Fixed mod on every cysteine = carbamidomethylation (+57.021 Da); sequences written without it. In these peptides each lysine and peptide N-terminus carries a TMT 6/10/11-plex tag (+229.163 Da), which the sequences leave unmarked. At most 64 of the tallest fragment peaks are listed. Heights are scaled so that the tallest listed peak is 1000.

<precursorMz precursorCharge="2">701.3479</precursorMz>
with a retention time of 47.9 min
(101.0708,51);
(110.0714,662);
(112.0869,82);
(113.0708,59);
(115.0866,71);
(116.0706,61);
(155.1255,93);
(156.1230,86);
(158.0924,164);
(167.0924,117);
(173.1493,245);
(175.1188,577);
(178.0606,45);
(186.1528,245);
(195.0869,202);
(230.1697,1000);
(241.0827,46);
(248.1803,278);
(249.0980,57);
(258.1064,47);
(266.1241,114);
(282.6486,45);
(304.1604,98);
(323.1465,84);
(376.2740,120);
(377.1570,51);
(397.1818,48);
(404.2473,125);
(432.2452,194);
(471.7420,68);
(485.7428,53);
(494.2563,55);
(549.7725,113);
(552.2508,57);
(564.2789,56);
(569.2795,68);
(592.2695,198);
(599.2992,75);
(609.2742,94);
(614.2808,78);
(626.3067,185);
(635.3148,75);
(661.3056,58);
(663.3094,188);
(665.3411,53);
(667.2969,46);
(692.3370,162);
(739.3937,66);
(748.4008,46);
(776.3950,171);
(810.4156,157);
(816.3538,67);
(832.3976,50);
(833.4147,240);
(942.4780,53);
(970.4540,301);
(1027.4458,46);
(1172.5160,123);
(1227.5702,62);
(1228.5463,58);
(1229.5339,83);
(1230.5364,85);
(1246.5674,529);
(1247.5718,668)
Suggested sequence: W(+15.99)CAIGHQER [probable, 90%]
Modifications: oxidation on W1
Calculated monoisotopic mass: 1400.6822 Da
Precursor error: -0.7 ppm
Bonds covered: 8 of 8
From protein: Serotransferrin (TF, Q29443)
Neutral mass: 1400.681 Da
Residues whose order the peaks leave open: none
Peaks accounted for: y1 (175.1188) | y2 (304.1604) | y4 (569.2795) | y5 (626.3067) | y6 (739.3937) | y7 (810.4156) | y8 (970.4540) | b1 (432.2452) | b2 (592.2695) | b3 (663.3094) | b4 (776.3950) | b5 (833.4147) | b6^2 (485.7428) | b7^2 (549.7725) | b8 (1227.5702) | b8^2 (614.2808) | y1-17 (158.0924) | y4-17 (552.2508) | y5-17 (609.2742) | a1 (404.2473) | a2 (564.2789) | a3 (635.3148) | a4 (748.4008) | precursor-18^2 (692.3370) | int(GH-28) (167.0924) | int(GH) (195.0869) | int(QE) (258.1064) | int(HQ) (266.1241) | int(GHQ) (323.1465) | immonium Q (101.0708) | immonium H (110.0714) | immonium R-17 (112.0869) | tag ion (230.1697)

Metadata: The sample is from Bos taurus. Sample conditions: strain: Holstein; material: blood plasma. The digestion used trypsin. Instrument for these spectra: Q Exactive Plus.